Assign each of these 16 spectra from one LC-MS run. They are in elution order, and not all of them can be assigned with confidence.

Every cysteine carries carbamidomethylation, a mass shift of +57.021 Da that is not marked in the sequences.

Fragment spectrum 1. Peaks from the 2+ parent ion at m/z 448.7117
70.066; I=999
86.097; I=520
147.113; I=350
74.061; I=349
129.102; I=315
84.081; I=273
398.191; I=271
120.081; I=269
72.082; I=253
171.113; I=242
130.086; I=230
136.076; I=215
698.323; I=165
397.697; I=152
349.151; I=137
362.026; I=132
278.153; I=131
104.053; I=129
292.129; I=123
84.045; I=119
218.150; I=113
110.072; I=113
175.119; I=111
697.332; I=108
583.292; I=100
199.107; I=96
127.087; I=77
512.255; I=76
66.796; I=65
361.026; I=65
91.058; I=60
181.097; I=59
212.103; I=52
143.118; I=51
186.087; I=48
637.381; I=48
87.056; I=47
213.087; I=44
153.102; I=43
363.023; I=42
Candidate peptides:
#1 TPN[Deamidated]ASFMK [confident, 99%]
Fragment ions:
imm(P)	70.066
a1	74.061
imm(K-NH3)	84.081
imm(M)	104.053
imm(F)	120.081
y1-H2O	129.102
y1-NH3	130.086
y1	147.113
a2	171.113
b2-H2O	181.097
b2	199.107
internal PN[Deamidated]	213.087
y2	278.153
y7++	398.191
y4	512.255
y5	583.292
y6	698.323

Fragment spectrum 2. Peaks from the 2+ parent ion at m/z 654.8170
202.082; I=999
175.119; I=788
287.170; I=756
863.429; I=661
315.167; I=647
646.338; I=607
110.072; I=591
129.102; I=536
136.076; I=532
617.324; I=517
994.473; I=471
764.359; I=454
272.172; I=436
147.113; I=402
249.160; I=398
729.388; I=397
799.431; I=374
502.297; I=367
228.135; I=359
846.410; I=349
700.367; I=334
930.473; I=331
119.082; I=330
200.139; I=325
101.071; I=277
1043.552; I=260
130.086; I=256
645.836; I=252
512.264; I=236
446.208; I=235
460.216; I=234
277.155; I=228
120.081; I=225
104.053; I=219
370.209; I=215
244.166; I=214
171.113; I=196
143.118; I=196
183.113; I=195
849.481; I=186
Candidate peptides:
#1 SGGLMVM[Oxidation]N[Deamidated]GQGLK [confident, 99%]
Fragment ions:
imm(Q)	101.071
imm(M)	104.053
y1-H2O	129.102
y1-NH3	130.086
y1	147.113
b3	202.082
internal GGL	228.135
a4	287.170
b4	315.167
b5	446.208
y5	502.297
y6	617.324
y7	764.359
y8-CH4SO	799.431
y8-NH3	846.410
y8	863.429
y9-CH4SO	930.473
y9	994.473
y10-CH4SO	1043.552

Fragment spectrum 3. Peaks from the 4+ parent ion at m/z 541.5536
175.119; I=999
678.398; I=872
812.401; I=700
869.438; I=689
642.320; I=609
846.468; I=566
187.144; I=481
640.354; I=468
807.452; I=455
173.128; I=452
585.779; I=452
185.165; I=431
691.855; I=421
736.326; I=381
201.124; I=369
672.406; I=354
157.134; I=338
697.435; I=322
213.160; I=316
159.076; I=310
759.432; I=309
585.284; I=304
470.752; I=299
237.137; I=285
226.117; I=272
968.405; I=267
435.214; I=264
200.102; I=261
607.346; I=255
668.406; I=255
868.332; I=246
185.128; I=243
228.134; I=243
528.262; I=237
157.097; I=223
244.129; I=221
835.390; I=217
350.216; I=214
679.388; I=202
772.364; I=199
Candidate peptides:
#1 LKLQNALVIDDKGN[Deamidated]TNLHR [probable, 95%]
Fragment ions:
y1	175.119
y8++	470.752
y9++	528.262
y10++	585.779
y5	640.354
y11++	642.320
b6	668.406
y12++	691.855
y7	812.401

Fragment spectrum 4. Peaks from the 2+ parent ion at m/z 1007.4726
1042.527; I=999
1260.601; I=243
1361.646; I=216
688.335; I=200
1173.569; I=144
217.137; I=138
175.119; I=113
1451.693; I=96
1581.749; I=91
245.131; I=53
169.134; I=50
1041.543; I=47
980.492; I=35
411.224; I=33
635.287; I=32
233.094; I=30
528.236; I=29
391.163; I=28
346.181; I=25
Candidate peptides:
#1 IMTSGYTSMPTGVGAQAAN[Deamidated]R [probable, 85%]
#2 something else [unlikely, 15%]
Fragment ions:
y1	175.119
a2	217.137
internal MT	233.094
b2	245.131
b3	346.181
b6-H2O	635.287
y7	688.335
y11	1042.527
y12	1173.569
y13	1260.601
y14	1361.646
y16	1581.749

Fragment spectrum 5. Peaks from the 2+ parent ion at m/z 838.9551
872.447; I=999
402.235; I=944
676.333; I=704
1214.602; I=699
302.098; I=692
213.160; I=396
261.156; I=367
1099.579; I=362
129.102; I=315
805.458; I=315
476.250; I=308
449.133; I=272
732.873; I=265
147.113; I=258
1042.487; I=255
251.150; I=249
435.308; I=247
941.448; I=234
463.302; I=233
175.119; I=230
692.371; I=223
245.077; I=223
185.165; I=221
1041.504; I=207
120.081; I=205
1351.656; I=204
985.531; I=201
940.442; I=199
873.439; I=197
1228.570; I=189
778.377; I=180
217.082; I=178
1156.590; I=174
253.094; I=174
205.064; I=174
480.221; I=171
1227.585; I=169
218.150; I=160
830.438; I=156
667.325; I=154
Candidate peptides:
#1 VLLHN[Deamidated]NLPGLESQGGK [probable, 90%]
#2 VLLHNN[Deamidated]LPGLESQGGK [unlikely, 10%]
Fragment ions (first sequence):
y1-H2O	129.102
y1	147.113
a2	185.165
b2	213.160
internal ES	217.082
internal LH	251.150
internal HN[Deamidated]	253.094
y3	261.156
a4	435.308
b4	463.302
y5	476.250
internal LHN[Deamidated]N	480.221
y13-H2O++	667.325
y13++	676.333
b6	692.371
y14++	732.873
b7	805.458
prec-NH3++	830.438
y9	872.447
y10	985.531
y11	1099.579
y12	1214.602
y13	1351.656

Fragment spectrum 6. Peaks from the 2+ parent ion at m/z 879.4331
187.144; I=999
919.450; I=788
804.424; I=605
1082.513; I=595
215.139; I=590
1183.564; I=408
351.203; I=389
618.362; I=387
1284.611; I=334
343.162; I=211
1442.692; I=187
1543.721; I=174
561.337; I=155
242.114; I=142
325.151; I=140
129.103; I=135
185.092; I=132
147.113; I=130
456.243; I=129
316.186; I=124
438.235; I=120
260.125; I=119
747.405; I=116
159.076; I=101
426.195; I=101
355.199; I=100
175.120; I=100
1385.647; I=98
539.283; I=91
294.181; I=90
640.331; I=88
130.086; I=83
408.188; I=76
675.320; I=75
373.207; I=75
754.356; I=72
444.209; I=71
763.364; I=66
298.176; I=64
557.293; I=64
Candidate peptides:
#1 TLTGTTTYN[Deamidated]GEGPIGFK [confident, 99%]
Fragment ions:
y1-H2O	129.103
y1-NH3	130.086
y1	147.113
internal TG	159.076
a2	187.144
b2	215.139
internal TGT-H2O	242.114
internal TGT	260.125
y2	294.181
b3-H2O	298.176
b3	316.186
y3	351.203
b4-H2O	355.199
b4	373.207
b5-H2O	456.243
b6-H2O	557.293
y5	561.337
y6	618.362
y7	747.405
y15-H2O++	763.364
y8	804.424
y9	919.450
y10	1082.513
y11	1183.564
y12	1284.611
y13	1385.647
y14	1442.692
y15	1543.721

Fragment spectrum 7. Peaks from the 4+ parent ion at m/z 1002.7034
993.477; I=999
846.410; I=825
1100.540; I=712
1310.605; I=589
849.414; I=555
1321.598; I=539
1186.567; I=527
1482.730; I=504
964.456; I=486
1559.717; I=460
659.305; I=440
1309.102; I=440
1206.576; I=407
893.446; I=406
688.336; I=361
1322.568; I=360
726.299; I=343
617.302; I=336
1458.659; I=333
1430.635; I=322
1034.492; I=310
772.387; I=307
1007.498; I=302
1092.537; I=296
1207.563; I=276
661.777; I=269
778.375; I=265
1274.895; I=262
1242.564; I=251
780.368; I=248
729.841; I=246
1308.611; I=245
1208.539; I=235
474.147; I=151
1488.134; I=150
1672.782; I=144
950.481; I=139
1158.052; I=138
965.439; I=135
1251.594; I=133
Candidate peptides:
#1 ANPTELEHAANGGEDEGDGEDLLITHDNVFGTAQQDAR as its M+1 isotope [possible, 50%]
#2 ANPTELEHAAN[Deamidated]GGEDEGDGEDLLITHDNVFGTAQQDAR [unlikely, 35%]
Fragment ions (first sequence):
y5	617.302
y6	688.336
y13++	729.841
y14++	780.368
y8	846.410
y16++	893.446
y9	993.477
y18++	1007.498
b10	1034.492
y10	1092.537
y20++	1100.540
y21++	1158.052
y22++	1186.567
y11	1206.576
y34+++	1208.539
y23-NH3++	1242.564
y24++	1308.611
y24++ M+1	1309.102
y12	1321.598
y13	1458.659
y14	1559.717
y15	1672.782

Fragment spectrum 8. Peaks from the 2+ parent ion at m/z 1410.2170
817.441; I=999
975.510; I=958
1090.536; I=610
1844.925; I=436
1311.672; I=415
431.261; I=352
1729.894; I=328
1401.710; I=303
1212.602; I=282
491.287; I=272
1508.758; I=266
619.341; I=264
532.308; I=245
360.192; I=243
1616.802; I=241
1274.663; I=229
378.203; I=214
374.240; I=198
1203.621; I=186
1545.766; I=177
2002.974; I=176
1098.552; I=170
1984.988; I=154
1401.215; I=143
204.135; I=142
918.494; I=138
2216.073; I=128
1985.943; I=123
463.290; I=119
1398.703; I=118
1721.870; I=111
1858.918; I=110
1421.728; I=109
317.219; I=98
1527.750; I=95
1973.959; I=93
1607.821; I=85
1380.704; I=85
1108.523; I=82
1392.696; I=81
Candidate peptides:
#1 LTYLINQDHNVSFALN[Deamidated]GTPTSTGGLGK [confident, 99%]
Fragment ions:
y2	204.135
y3	317.219
b3-H2O	360.192
y4	374.240
b3	378.203
y5	431.261
a4	463.290
b4	491.287
y6	532.308
y7	619.341
y9	817.441
y10	918.494
y11	975.510
y12	1090.536
b9	1098.552
y22++	1108.523
y13	1203.621
b10	1212.602
y14	1274.663
b11	1311.672
b12-H2O	1380.704
b12	1398.703
prec-H2O++	1401.215
prec-NH3++	1401.710
y15	1421.728
y16	1508.758
b13-H2O	1527.750
b13	1545.766
y17	1607.821
b14	1616.802
y18	1721.870
b15	1729.894
b16	1844.925
y19	1858.918
y20	1973.959
b18-H2O	1984.988
b18-NH3	1985.943
b18	2002.974
y22	2216.073

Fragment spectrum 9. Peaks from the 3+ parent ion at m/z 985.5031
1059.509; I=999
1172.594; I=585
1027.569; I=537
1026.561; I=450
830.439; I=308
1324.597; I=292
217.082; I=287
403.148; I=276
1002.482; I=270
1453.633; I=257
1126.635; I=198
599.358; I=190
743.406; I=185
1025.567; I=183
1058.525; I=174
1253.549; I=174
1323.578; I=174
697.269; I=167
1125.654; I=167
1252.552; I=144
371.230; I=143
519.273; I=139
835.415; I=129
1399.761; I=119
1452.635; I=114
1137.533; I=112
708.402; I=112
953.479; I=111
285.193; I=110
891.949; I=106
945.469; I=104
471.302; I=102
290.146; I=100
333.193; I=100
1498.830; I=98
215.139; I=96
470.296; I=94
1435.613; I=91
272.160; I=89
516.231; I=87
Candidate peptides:
#1 GKVPPQTPFDVATTNDIIGGN[Deamidated]SGSPLVDR as its M+1 isotope [probable, 90%]
Fragment ions:
internal VAT	272.160
b3	285.193
y2	290.146
y5	599.358
b7	708.402
y7	743.406
y8	830.439
y9	945.469
y10	1002.482
y11	1059.509
y12	1172.594

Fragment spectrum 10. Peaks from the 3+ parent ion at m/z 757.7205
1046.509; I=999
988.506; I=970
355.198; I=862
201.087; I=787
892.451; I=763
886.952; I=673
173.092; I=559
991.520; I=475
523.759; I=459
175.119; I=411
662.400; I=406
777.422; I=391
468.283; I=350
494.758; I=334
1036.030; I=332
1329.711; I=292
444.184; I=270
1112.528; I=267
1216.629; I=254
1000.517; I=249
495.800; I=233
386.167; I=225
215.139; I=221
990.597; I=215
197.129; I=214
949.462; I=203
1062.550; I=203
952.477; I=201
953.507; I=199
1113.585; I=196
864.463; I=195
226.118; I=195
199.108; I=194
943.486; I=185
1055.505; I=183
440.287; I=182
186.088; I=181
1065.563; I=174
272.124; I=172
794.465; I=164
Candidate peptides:
#1 AEANIGDRN[Deamidated]LGPAVDDLNFIR [probable, 90%]
Fragment ions:
a2	173.092
y1	175.119
internal AN	186.088
b2	201.087
internal GPA	226.118
b3	272.124
b4	386.167
internal GDRN[Deamidated]	444.184
y5	662.400
y6	777.422
y16++	886.952
y7	892.451
y17++	943.486
y8	991.520
y18++	1000.517
y19++	1036.030
b10	1055.505
y9	1062.550
b11	1112.528
y11	1216.629
y12	1329.711

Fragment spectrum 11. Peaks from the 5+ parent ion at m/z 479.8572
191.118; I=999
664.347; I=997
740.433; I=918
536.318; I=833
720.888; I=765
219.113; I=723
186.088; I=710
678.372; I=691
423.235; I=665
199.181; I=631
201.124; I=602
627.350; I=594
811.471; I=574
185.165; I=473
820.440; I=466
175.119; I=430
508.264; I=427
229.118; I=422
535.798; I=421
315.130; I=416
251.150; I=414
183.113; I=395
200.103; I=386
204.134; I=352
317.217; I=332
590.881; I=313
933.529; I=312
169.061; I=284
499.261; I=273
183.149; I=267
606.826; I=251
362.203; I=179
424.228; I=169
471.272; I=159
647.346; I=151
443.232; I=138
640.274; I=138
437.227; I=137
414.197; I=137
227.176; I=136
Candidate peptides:
#1 GQEVAQEVLLDAAHLALHHSGAK as its M+1 isotope [confident, 98%]
Fragment ions:
b2-NH3	169.061
b2	186.088
y2-NH3	201.124
b3	315.130
y4	362.203
b4	414.197
y13+++	443.232
y5	499.261
y10++	535.798
y12++	606.826
y13++	664.347
y14++	720.888
y8	820.440
y9	933.529

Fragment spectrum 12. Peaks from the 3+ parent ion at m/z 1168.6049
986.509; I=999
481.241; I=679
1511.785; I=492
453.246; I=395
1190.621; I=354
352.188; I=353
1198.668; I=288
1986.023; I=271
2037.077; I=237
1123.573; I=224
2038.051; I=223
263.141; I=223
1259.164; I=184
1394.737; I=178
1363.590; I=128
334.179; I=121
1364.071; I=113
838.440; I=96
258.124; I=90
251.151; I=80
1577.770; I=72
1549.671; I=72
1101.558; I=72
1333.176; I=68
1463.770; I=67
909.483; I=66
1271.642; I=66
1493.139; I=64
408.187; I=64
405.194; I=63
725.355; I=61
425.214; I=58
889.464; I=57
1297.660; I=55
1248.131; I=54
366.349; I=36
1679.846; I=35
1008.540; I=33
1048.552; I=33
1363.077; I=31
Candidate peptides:
#1 TELHPFLAVDPTRPQSLSELGLDPAGPATVSMR as its M+1 isotope [probable, 90%]
Fragment ions:
internal LH	251.151
a4	453.246
b4	481.241
b6	725.355
b7	838.440
y9	889.464
b8	909.483
y10	986.509
b9	1008.540
y11	1101.558
b10	1123.573
y23++	1190.621
y24++	1248.131
b23++	1259.164
y13	1271.642
y25++	1297.660
y26++	1333.176
y29++	1511.785

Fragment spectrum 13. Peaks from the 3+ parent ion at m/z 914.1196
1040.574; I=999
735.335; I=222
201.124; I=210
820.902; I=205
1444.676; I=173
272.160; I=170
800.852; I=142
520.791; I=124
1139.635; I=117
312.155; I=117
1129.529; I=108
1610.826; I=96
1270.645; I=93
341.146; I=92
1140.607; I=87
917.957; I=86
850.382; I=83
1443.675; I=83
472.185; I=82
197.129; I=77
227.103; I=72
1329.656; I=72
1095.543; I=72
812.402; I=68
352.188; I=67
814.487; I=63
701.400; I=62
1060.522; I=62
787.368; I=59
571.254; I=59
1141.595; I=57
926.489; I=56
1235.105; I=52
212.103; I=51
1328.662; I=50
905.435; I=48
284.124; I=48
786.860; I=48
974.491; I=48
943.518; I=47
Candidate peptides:
#1 SLAFMAHFSHPNEMVPEIVQEAVR as its M+1 isotope [probable, 90%]
Fragment ions:
internal VP	197.129
b2	201.124
internal PN	212.103
internal PE	227.103
b3	272.160
internal PNE	341.146
internal PNEM	472.185
y9++	520.791
internal PNEMV	571.254
y6	701.400
b13++	735.335
b14++	800.852
y7	814.487
b15++	850.382
b8	905.435
y16++	917.957
y8-NH3	926.489
y8	943.518
y9	1040.574
b19-H2O++	1060.522
y19++	1095.543
b10	1129.529
y10	1139.635
y14	1610.826

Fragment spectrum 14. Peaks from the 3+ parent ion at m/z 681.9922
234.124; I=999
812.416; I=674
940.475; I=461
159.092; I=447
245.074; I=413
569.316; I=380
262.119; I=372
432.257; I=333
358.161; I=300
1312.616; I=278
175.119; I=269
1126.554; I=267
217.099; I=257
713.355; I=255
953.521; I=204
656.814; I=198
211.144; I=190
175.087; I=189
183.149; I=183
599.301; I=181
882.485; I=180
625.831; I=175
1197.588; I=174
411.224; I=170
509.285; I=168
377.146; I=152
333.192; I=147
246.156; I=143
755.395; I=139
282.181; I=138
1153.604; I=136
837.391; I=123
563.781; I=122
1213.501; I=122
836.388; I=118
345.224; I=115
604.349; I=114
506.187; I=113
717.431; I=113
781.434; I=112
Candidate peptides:
#1 NFDELLDAWQGWHSVAR [confident, 99%]
Fragment ions:
imm(W)	159.092
y1	175.119
a2	234.124
y2	246.156
b2	262.119
y3	345.224
internal DEL	358.161
b3	377.146
y4	432.257
b4	506.187
y9++	563.781
y5	569.316
y10++	599.301
y11++	656.814
y12++	713.355
y6	755.395
y7	812.416
y8	940.475
y9	1126.554
y10	1197.588
y11	1312.616

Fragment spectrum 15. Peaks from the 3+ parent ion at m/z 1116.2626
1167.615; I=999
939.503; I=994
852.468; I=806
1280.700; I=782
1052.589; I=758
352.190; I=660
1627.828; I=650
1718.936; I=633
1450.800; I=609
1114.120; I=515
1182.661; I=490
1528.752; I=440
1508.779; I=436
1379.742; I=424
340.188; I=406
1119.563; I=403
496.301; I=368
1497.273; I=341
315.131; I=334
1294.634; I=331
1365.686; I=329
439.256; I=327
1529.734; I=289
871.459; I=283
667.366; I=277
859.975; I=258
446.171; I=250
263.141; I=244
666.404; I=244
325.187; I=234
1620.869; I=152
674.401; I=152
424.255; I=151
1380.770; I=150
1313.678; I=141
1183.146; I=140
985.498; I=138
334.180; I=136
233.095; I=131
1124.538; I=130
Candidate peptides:
#1 MEGGAPVQVIHPPSQVPIEVLDLSGEAVAHLR as its M+1 isotope [probable, 90%]
Fragment ions:
a2	233.095
internal EGGA	315.131
y6-NH3++	325.187
internal PIE	340.188
internal PVQV	424.255
internal VPIE	439.256
b5	446.171
y4	496.301
y6	666.404
internal PIEVLD	667.366
internal PVQVIH	674.401
y8	852.468
y16++	859.975
y9	939.503
y10	1052.589
y21++	1114.120
b11	1119.563
y11	1167.615
y12	1280.700
b13	1313.678
y27++	1450.800
b15	1528.752
b16	1627.828
y16	1718.936

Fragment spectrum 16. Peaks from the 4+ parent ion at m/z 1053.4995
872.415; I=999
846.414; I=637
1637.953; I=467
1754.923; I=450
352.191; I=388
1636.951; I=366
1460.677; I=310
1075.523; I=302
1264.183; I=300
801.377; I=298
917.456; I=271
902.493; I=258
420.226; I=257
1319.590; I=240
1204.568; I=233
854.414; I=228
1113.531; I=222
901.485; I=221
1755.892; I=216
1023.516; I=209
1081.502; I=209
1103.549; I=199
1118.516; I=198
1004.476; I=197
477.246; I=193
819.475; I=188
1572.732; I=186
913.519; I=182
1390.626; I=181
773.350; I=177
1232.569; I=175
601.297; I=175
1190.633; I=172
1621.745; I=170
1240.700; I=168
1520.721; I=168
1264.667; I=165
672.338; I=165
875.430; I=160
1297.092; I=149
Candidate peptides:
#1 VFGPEAAEAPPPQGPTAEEVLQEFQEAADESAAPMEEGKR as its M+1 isotope [probable, 90%]
Fragment ions:
internal PPPQ	420.226
internal PPPQG	477.246
b6	601.297
b7	672.338
b8	801.377
y7	846.414
b9-H2O	854.414
b9	872.415
y8	917.456
y10	1075.523
y31+++	1113.531
y20++	1118.516
y11	1204.568
y22++	1232.569
y23++	1297.092
y12	1319.590
y13	1390.626
y29++	1572.732

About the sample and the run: Sample source (organism): Myxococcus xanthus DK 1622. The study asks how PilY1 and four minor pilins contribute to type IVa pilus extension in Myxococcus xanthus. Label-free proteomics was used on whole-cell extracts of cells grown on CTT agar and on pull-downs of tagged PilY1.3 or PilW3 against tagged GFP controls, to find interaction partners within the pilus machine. The sample: strain: DK1622 derivative. The proteins underwent trypsin digestion. The experiment used Q Exactive as its mass spectrometer.